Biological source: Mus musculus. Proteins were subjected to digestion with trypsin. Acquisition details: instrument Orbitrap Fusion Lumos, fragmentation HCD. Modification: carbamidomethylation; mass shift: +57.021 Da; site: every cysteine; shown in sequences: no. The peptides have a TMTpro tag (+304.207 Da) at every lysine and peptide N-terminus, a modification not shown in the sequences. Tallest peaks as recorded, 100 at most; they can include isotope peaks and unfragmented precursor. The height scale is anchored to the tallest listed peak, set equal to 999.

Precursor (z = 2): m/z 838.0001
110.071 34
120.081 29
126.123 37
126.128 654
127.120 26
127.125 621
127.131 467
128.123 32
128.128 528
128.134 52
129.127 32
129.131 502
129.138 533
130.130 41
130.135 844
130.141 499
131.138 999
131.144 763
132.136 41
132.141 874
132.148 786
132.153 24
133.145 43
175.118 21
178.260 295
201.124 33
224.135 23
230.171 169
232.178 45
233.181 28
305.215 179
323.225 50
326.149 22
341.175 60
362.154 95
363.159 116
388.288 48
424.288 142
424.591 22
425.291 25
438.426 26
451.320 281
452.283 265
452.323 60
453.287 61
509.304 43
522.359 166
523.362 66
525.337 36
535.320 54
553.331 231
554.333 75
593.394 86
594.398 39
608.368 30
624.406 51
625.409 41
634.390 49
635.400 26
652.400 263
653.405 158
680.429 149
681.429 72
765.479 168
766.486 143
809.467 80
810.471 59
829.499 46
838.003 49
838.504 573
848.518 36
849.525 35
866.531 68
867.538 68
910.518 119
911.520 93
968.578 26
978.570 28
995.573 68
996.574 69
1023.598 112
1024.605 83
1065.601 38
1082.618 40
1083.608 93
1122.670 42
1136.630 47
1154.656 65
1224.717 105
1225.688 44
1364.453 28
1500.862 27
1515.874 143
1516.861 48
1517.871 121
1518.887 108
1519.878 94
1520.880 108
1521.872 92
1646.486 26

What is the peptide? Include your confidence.
FTVLTESAAK
Reliability: confident, 99%

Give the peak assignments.
  120.081 Imm-F
  126.123 reporter
  126.128 reporter
  127.120 reporter
  127.125 reporter
  127.131 reporter
  128.123 reporter
  128.128 reporter
  128.134 reporter
  129.127 reporter
  129.131 reporter
  129.138 reporter
  130.130 reporter
  130.135 reporter
  130.141 reporter
  131.138 reporter
  131.144 reporter
  132.136 reporter
  132.141 reporter
  132.148 reporter
  132.153 reporter
  133.145 reporter
  201.124 internal TV
  305.215 whole tag
  424.288 a1
  425.291 a1 iso1
  451.320 y1
  452.283 b1
  452.323 y1 iso1
  453.287 b1 iso1
  522.359 y2
  523.362 y2 iso1
  525.337 a2
  535.320 b2-H2O
  553.331 b2
  554.333 b2 iso1
  593.394 y3
  594.398 y3 iso1
  624.406 a3
  625.409 a3 iso1
  634.390 b3-H2O
  652.400 b3
  653.405 b3 iso1
  680.429 y4
  681.429 y4 iso1
  765.479 b4
  766.486 b4 iso1
  809.467 y5
  810.471 y5 iso1
  838.003 p++
  848.518 b5-H2O
  849.525 b5-H2O iso1
  866.531 b5
  867.538 b5 iso1
  910.518 y6
  911.520 y6 iso1
  995.573 b6
  996.574 b6 iso1
  1023.598 y7
  1024.605 y7 iso1
  1122.670 y8

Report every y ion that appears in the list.
y1, y2, y3, y4, y5, y6, y7 and y8.

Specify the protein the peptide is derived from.
Neurofilament light polypeptide (Nefl, P08551), residues 285 to 294.